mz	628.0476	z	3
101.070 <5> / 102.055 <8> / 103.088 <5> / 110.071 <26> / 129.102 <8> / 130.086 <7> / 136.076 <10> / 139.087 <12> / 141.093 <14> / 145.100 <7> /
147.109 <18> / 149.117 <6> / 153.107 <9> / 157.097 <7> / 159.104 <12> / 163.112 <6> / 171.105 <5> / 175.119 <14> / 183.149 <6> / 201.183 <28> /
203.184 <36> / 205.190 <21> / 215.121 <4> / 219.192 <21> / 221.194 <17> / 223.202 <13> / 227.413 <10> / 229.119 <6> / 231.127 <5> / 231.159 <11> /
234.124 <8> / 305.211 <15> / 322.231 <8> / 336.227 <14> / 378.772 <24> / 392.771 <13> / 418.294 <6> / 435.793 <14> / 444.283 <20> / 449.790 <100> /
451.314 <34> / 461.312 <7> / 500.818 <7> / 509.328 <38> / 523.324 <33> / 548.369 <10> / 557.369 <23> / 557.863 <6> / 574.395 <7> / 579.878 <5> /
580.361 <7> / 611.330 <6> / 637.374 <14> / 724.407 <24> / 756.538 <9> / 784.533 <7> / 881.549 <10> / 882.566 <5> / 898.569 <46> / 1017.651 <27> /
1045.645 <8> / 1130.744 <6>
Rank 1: (itraq8)-RLPLNFLSGEK(itraq8) [99%]
Molecular formula: C72[13C]14H144N22[15N]2O22 | Calculated monoisotopic mass: 1881.1297 Da | Precursor mass error: -4.7 ppm | Residues the ladder does not order: none
Labelled peaks:
y1+	451.314
y2+	580.361
y3+	637.374
y4+	724.407
b1+	461.312
b1++	231.159
b2+	574.395
b3++	336.227
b4+	784.533
b4++	392.771
b5+	898.569
b5++	449.790
b6+	1045.645
b6++	523.324
b7++	579.878
b2-NH3+	557.369
b5-NH3+	881.549
a4+	756.538
a6+	1017.651
imm(E)	102.055
whole tag	305.211

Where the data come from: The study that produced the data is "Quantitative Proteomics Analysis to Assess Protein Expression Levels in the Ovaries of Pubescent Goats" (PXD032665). Sample: Capra hircus. Recorded for this sample: strain: Anhui white goat; material: ovary; itraq mix: prepubertal and pubertal ovaries. The protein sample was treated with trypsin for digestion. Spectra were acquired on Q Exactive HF.